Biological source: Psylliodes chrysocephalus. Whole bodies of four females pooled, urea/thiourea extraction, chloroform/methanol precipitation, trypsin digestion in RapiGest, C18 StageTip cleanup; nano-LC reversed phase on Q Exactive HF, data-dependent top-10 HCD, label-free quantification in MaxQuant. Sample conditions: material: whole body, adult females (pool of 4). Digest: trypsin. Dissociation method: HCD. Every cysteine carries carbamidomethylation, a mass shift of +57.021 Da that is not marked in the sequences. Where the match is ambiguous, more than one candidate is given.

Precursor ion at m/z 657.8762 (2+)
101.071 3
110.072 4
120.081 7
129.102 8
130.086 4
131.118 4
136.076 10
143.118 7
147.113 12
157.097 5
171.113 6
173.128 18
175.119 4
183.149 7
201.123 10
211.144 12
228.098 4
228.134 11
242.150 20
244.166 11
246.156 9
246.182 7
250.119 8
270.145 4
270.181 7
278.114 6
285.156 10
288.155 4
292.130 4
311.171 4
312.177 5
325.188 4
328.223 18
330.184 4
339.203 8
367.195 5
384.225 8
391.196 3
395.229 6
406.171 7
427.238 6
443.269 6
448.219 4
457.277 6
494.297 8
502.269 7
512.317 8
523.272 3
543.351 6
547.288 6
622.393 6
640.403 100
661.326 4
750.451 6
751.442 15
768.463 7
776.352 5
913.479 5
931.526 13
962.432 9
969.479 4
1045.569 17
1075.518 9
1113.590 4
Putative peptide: VGINYQPPTVVK 99%
PTMs: none
Chemical formula: C61H99N15O17
Error: +2.7 ppm
Intensity explained: 66%
Bonds covered: 8 of 11
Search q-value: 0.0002
Observed mass: 1313.738 Da
Peak identities:
y1: 147.11
y2: 246.18
y5: 543.35
y6: 640.40
y7: 768.46
y8: 931.53
y9: 1045.57
b2: 157.10
b3: 270.18
b4: 384.23
b5: 547.29
y1-NH3: 130.09
y3-NH3: 328.22
y6-H2O: 622.39
y7-H2O: 750.45
y7-NH3: 751.44
b4-NH3: 367.20
a2: 129.10
internal GI-CO: 143.12
internal GI: 171.11
internal TV-CO: 173.13
internal TV: 201.12
internal IN: 228.13
internal NY-CO: 250.12
internal NY: 278.11
internal GIN: 285.16
internal YQ: 292.13
internal INY: 391.20
internal PPTV: 395.23
internal NYQ: 406.17
internal GINY: 448.22
internal PPTVV: 494.30
imm Q: 101.07
imm Y: 136.08